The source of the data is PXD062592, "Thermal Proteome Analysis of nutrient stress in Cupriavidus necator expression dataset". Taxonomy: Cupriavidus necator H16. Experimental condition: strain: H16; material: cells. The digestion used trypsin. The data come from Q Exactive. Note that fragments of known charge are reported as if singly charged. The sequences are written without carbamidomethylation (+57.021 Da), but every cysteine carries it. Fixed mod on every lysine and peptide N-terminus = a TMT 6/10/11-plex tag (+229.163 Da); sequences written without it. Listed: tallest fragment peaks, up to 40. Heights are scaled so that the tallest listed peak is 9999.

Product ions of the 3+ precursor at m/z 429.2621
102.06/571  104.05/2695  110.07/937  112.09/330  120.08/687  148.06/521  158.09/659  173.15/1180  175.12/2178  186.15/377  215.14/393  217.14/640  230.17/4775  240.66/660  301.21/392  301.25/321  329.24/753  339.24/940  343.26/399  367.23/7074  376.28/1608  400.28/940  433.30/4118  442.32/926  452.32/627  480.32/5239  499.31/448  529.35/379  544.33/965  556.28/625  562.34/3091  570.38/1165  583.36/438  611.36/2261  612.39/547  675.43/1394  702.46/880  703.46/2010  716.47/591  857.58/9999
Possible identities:
1. HIMLEGK | 0.99
Modifications: only the fixed ones
Calculated mass: 1284.7630 Da
Error: +1.2 ppm
Intensity explained: 58%
Bonds covered: 6 of 6
Protein match: Cytochrome c oxidase subunit 2 (ctaC, Q0KES8)
Position in protein: 333-339
Organism: Cupriavidus necator
Specificity: one end was not made by the enzyme
Fragment annotation:
* 376.28 = y1
* 433.30 = y2
* 562.34 = y3
* 675.43 = y4
* 367.23 = b1
* 480.32 = b2
* 240.66 = b2++
* 611.36 = b3
* 544.33 = y3-H2O
* 339.24 = a1
* 452.32 = a2
* 583.36 = a3
* 102.06 = imm E
* 104.05 = imm M
* 110.07 = imm H
* 230.17 = whole tag